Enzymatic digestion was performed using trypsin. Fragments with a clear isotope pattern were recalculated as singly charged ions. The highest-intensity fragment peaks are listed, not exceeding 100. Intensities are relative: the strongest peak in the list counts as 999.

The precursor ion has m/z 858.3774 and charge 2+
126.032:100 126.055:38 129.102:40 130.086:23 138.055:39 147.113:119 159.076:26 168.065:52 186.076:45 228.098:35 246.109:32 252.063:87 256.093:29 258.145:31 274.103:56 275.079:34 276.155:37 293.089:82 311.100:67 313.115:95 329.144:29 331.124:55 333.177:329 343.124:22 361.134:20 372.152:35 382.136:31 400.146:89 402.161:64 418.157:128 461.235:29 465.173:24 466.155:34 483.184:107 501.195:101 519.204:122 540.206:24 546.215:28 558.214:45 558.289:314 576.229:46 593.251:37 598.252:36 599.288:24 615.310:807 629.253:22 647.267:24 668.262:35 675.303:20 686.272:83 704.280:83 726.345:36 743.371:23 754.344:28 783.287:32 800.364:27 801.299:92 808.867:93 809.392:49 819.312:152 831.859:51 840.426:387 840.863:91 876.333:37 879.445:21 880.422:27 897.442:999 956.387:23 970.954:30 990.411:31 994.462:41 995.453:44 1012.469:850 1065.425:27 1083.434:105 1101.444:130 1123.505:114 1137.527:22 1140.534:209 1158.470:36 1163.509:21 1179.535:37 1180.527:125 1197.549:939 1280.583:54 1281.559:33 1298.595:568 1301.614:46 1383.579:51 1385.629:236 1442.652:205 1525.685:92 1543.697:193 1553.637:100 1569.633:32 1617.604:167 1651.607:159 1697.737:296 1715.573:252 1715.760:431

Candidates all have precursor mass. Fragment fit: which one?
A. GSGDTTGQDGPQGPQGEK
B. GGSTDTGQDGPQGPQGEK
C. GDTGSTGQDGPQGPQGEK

C. Matched b and y ions by option: 24 for A, 24 for B and 28 for C.

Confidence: 99%
Fragment matches: 897.442: y9 | 1197.549: y12 | 1012.469: y10 | 615.310: y6 | 1298.595: y13 | 840.426: y8 | 333.177: y3 | 558.289: y5 | 1385.629: y14 | 1140.534: y11 | 1442.652: y15 | 1543.697: y16 | 819.312: b9 | 1101.444: b12 | 418.157: b5 | 1180.527: y12-NH3 | 519.204: b6 | 147.113: y1 | 1123.505: y11-NH3 | 1083.434: b12-H2O | 501.195: b6-H2O | 313.115: b4-H2O | 1525.685: y16-H2O | 801.299: b9-H2O | 400.146: b5-H2O | 686.272: b8-H2O | 704.280: b8 | 402.161: internal-TGQD | 274.103: b3 | 331.124: b4 | 1280.583: y13-H2O | 1383.579: b15 | 576.229: b7 | 558.214: b7-H2O | 994.462: y10-H2O | 129.102: y1-H2O | 276.155: y2 | 1179.535: y12-H2O | 876.333: b10 | 1158.470: b13 | 726.345: y7-NH3 | 1281.559: y13-NH3 | 1569.633: b17 | 246.109: a3 | 258.145: y2-H2O | 461.235: y4 | 256.093: b3-H2O | 880.422: y9-NH3 | 159.076: internal-TG | 130.086: y1-NH3 | 743.371: y7 | 361.134: internal-DTGS